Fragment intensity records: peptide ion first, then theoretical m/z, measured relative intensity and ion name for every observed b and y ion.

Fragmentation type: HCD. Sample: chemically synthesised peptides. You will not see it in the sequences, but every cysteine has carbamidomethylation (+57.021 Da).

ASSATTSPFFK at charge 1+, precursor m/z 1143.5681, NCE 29
294.181 : 120 "y2+"
418.193 : 10 "b5+"
441.250 : 20 "y3+"
538.302 : 999 "y4+"
606.273 : 30 "b7+"
625.334 : 280 "y5+"
726.382 : 140 "y6+"
827.430 : 110 "y7+"
850.394 : 30 "b9+"
898.467 : 60 "y8+"
985.499 : 50 "y9+"
997.463 : 20 "b10+"
1072.531 : 20 "y10+"

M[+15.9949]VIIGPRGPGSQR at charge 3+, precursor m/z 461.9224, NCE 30
175.119 : 150 "y1+"
247.111 : 120 "b2+"
303.178 : 80 "y2+"
360.195 : 100 "b3+"
427.733 : 80 "y8++"
447.231 : 30 "y4+"
456.244 : 490 "y9++"
512.786 : 679 "y10++"
544.284 : 30 "y5+"
569.328 : 999 "y11++"
601.305 : 40 "y6+"
618.862 : 160 "y12++"

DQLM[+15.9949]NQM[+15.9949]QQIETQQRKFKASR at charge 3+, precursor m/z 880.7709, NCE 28
175.119 : 111 "y1+"
244.093 : 999 "b2+"
357.177 : 444 "b3+"
504.212 : 185 "b4+"
510.807 : 92 "y8++"
574.836 : 74 "y9++"
625.360 : 370 "y10++"
689.881 : 481 "y11++"
746.423 : 426 "y12++"
810.452 : 518 "y13++"
874.482 : 684 "y14++"
947.999 : 611 "y15++"
1012.029 : 389 "y16++"
1069.050 : 925 "y17++"
1142.568 : 537 "y18++"
1199.110 : 166 "y19++"

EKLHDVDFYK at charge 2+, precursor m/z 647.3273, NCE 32
147.113 : 689 "y1+"
258.145 : 250 "b2+"
310.176 : 450 "y2+"
371.229 : 450 "b3+"
457.245 : 480 "y3+"
462.217 : 539 "y7++"
518.759 : 290 "y8++"
572.271 : 240 "y4+"
582.806 : 290 "y9++"
623.315 : 50 "b5+"
671.340 : 320 "y5+"
786.367 : 649 "y6+"
837.410 : 240 "b7+"
923.426 : 999 "y7+"
984.479 : 250 "b8+"
1036.510 : 559 "y8+"
1147.542 : 210 "b9+"

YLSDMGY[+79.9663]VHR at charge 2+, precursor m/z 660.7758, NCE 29
175.119 : 100 "y1+"
277.155 : 270 "b2+"
312.178 : 60 "y2+"
356.152 : 10 "y5++"
364.187 : 40 "b3+"
411.246 : 70 "y3+"
421.673 : 100 "y6++"
522.702 : 220 "y8++"
579.244 : 100 "y9++"
654.276 : 70 "y4+"
711.297 : 480 "y5+"
842.338 : 350 "y6+"
957.365 : 230 "y7+"
1044.397 : 999 "y8+"
1157.481 : 60 "y9+"

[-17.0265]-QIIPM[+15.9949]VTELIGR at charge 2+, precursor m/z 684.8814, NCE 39
175.119 : 120 "y1+"
225.123 : 30 "b2+"
232.140 : 240 "y2+"
338.207 : 30 "b3+"
345.224 : 140 "y3+"
435.260 : 20 "b4+"
458.309 : 280 "y4+"
467.755 : 20 "y8++"
516.281 : 400 "y9++"
587.351 : 260 "y5+"
688.399 : 889 "y6+"
787.467 : 999 "y7+"
934.503 : 180 "y8+"
1031.555 : 140 "y9+"

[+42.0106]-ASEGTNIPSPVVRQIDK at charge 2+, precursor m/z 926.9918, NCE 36
201.087 : 70 "b2+"
262.140 : 60 "y2+"
330.130 : 170 "b3+"
375.224 : 30 "y3+"
387.151 : 200 "b4+"
477.790 : 60 "y8++"
488.199 : 110 "b5+"
569.833 : 50 "y10++"
659.383 : 60 "y5+"
715.326 : 60 "b7+"
758.452 : 50 "y6+"
954.573 : 130 "y8+"
1041.605 : 70 "y9+"
1138.658 : 999 "y10+"
1251.742 : 70 "y11+"
1365.785 : 70 "y12+"
1523.854 : 40 "y14+"

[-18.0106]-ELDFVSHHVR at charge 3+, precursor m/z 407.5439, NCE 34
175.119 : 350 "y1+"
206.127 : 90 "y3++"
225.123 : 310 "b2+"
274.187 : 270 "y2+"
274.656 : 699 "y4++"
318.172 : 949 "y5++"
340.150 : 120 "b3+"
367.706 : 579 "y6++"
411.246 : 999 "y3+"
441.241 : 190 "y7++"
498.754 : 210 "y8++"
548.305 : 340 "y4+"
635.337 : 909 "y5+"
734.406 : 220 "y6+"

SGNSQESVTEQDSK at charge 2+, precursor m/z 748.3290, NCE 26
145.061 : 60 "b2+"
147.113 : 60 "y1+"
234.145 : 260 "y2+"
259.104 : 200 "b3+"
346.136 : 300 "b4+"
349.172 : 260 "y3+"
474.194 : 210 "b5+"
477.230 : 300 "y4+"
575.765 : 40 "y10++"
603.237 : 240 "b6+"
606.273 : 310 "y5+"
619.281 : 70 "y11++"
676.302 : 110 "y12++"
690.269 : 80 "b7+"
704.813 : 30 "y13++"
707.321 : 999 "y6+"
789.337 : 140 "b8+"
806.389 : 300 "y7+"
890.385 : 60 "b9+"
893.421 : 919 "y8+"
1019.428 : 40 "b10+"
1022.464 : 869 "y9+"
1147.486 : 40 "b11+"
1150.522 : 300 "y10+"
1237.554 : 260 "y11+"
1262.513 : 60 "b12+"
1349.545 : 20 "b13+"